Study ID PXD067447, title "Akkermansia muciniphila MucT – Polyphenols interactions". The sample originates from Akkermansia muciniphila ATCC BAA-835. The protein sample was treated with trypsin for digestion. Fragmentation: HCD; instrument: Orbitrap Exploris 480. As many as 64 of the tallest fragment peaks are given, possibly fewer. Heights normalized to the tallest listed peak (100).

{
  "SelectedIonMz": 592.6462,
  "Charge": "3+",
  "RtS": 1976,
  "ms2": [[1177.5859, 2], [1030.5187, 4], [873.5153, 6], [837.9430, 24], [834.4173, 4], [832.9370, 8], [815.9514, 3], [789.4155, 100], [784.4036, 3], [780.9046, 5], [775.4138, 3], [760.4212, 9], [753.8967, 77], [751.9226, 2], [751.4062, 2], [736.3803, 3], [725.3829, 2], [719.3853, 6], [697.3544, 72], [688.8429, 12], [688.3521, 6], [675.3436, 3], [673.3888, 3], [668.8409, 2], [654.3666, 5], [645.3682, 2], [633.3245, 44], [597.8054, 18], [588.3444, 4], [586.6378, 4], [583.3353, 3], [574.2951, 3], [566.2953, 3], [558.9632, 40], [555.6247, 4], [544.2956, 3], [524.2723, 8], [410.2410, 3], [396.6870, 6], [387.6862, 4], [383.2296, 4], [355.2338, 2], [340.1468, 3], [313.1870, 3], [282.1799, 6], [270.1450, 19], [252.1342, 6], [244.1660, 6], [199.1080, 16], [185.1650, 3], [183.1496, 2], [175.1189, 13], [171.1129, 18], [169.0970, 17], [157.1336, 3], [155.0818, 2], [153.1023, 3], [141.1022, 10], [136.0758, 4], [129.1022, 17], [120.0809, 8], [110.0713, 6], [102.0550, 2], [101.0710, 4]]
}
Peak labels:
  101.0710 immonium Q
  120.0809 immonium F
  141.1022 int PA-CO
  169.0970 int PA
  171.1129 a2
  175.1189 y1
  199.1080 b2
  252.1342 b3-H2O
  270.1450 b3
  282.1799 int PAL
  313.1870 int ALQ
  355.2338 a4
  383.2296 b4
  410.2410 int PALQ
  524.2723 y9(2+)
  558.9632 y15(3+)
  586.6378 precursor-H2O(3+)
  588.3444 y5
  597.8054 y10(2+)
  633.3245 y11(2+)
  688.3521 y12-H2O(2+)
  688.8429 y12-NH3(2+)
  697.3544 y12(2+)
  719.3853 y6
  753.8967 y13(2+)
  780.9046 y14-NH3(2+)
  789.4155 y14(2+)
  834.4173 y7
  837.9430 y15(2+)
  1030.5187 y9-NH3
  1177.5859 y10-NH3
Assignment: TPALQAFGRDMTQLAR (firm)
PTMs: none
Calculated monoisotopic mass: 1774.9148 Da
Share of listed intensity explained: 81%
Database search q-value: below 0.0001
Taxon: Akkermansia muciniphila